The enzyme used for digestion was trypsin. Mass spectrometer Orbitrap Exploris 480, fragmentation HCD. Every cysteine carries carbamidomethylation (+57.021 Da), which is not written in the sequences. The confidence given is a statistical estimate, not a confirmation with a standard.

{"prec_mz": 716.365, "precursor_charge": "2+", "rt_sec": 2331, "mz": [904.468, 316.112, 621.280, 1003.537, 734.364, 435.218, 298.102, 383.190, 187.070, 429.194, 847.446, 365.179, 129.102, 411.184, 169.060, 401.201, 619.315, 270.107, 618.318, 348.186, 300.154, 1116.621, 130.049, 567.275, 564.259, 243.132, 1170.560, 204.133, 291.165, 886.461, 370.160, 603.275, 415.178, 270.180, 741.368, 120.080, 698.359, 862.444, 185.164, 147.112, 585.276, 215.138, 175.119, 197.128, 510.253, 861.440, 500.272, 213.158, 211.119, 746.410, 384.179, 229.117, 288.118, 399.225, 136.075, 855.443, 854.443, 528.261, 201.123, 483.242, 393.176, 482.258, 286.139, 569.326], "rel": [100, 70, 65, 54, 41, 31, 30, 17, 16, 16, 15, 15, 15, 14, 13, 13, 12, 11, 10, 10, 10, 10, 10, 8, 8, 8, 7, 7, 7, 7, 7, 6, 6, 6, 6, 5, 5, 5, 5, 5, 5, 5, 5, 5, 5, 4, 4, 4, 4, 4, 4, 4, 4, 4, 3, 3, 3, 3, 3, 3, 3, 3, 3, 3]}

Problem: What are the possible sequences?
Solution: EGEIVGLIGESGSGK
Confidence: confident
Other candidates: none

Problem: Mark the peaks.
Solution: y1-H2O at 129.10; y1 at 147.11; b2-H2O at 169.06; internal-IV-CO at 185.16; b2 at 187.07; y2 at 204.13; internal-IV at 213.16; internal-EI-CO at 215.14; internal-EI at 243.13; internal-IVG at 270.18; a3 at 288.12; y3 at 291.17; b3-H2O at 298.10; internal-GEI at 300.15; b3 at 316.11; y4 at 348.19; internal-GEIV at 399.23; a4 at 401.20; b4-H2O at 411.18; b4 at 429.19; y5 at 435.22; a5 at 500.27; b5-H2O at 510.25; b5 at 528.26; y6 at 564.26; b6-H2O at 567.28; y7-H2O at 603.28; y7 at 621.28; y8 at 734.36; y9 at 847.45; y10-H2O at 886.46; y10 at 904.47; y11 at 1003.54; y12 at 1116.62
Apparently also in the isolation window: ARPFPDGLAEDIDKGEVSAR/3 at m/z 715.03, with y1 at 175.12; y6 at 618.32; b7 at 741.37; y7 at 746.41; b8 at 854.44; y8 at 861.44